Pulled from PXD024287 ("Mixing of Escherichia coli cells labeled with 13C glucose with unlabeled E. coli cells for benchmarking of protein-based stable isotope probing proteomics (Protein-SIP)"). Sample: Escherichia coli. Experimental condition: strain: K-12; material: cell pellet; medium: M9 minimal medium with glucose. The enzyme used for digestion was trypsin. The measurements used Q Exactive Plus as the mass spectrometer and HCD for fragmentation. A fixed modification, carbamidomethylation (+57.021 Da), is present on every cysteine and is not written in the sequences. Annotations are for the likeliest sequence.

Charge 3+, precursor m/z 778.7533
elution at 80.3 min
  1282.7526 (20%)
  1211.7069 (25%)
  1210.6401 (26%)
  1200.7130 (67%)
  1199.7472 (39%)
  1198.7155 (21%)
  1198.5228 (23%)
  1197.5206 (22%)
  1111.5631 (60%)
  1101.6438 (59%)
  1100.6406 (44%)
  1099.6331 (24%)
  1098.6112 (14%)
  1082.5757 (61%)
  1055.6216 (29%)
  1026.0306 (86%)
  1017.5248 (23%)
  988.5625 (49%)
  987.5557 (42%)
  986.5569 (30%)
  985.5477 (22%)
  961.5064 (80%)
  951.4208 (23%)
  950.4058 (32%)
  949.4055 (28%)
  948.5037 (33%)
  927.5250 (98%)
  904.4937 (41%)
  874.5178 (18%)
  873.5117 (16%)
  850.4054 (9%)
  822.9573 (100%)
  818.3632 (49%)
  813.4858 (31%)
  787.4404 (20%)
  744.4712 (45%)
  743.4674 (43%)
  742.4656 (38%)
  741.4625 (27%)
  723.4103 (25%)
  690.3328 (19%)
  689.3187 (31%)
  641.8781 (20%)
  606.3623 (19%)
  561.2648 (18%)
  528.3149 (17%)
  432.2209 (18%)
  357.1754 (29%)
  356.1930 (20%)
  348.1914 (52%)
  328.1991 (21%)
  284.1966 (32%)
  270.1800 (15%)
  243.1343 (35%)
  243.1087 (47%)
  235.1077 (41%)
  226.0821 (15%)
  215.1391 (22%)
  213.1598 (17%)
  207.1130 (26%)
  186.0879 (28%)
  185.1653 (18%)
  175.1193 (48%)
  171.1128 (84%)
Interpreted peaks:
- b2, 171.1128
- y1, 175.1193
- b3, 284.1966
- internal-IEN, 357.1754
- y9 2+, 528.3149
- y11 2+, 606.3623
- y12 2+, 641.8781
- y13 2+, 723.4103
- y14 2+, 787.4404
- y15 2+, 822.9573
- y16 2+, 904.4937
- y8, 927.5250
- y17 2+, 961.5064
- y18-NH3 2+, 1017.5248
- y18 2+, 1026.0306
- y9, 1055.6216
- y19 2+, 1082.5757
- y11, 1211.7069
- y12, 1282.7526
Putative peptide: AVIENYAQYAGVKPEQVLVSR
Confidence: confident, 99%
Modified residues: none
Calculated mass: 2333.2379 Da
Share of listed intensity explained: 38%
Source protein: Histidinol-phosphate aminotransferase (hisC, Q9S5G6)
Location: 62-82
Neutral mass: 2333.238 Da
Residues whose order the peaks leave open: A1-V2, G11-V12, P14-S20